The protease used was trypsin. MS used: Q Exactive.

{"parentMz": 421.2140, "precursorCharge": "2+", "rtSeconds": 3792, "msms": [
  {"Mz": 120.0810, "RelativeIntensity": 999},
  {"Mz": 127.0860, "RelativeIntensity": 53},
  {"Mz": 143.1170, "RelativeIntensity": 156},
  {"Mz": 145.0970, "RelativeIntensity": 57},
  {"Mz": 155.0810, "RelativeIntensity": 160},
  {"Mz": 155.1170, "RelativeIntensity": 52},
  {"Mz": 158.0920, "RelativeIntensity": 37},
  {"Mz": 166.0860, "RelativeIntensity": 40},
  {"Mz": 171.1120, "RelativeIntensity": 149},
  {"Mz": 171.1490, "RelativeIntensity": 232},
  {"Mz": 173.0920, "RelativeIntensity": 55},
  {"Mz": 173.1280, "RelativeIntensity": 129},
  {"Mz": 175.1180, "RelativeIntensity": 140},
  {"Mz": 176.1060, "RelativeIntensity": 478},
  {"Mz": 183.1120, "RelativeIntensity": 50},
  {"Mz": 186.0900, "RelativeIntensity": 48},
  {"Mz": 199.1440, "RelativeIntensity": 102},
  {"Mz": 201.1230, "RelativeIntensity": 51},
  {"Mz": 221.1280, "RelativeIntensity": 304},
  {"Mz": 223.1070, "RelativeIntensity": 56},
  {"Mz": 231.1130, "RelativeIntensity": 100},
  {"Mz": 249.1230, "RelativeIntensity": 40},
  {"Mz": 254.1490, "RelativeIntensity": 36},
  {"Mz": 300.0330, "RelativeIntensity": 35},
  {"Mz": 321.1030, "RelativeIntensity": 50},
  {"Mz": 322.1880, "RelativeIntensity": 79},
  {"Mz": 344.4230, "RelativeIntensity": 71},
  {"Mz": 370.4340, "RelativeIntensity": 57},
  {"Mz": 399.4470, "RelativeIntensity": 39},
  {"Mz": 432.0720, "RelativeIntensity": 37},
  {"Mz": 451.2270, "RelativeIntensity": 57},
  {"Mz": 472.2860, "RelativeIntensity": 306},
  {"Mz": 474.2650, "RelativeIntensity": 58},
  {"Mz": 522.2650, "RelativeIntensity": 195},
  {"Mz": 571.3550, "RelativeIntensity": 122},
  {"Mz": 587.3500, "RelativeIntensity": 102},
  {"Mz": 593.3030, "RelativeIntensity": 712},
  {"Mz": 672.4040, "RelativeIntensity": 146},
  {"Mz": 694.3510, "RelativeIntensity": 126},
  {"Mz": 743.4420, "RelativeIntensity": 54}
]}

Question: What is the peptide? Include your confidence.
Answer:
1. FTAAEFR	0.99

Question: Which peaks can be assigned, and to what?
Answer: 120.0810: immonium F, 145.0970: internal TA-CO, 155.0810: internal TA-H2O, 158.0920: y1-NH3, 173.0920: internal TA, 175.1180: y1, 221.1280: a2, 231.1130: b2-H2O, 249.1230: b2, 322.1880: y2, 451.2270: y3, 522.2650: y4, 593.3030: y5, 694.3510: y6
Probably mixed in: VATVSLPR/2 at m/z 421.76, with 171.1120: b2, 472.2860: y4, 571.3550: y5, 672.4040: y6, 743.4420: y7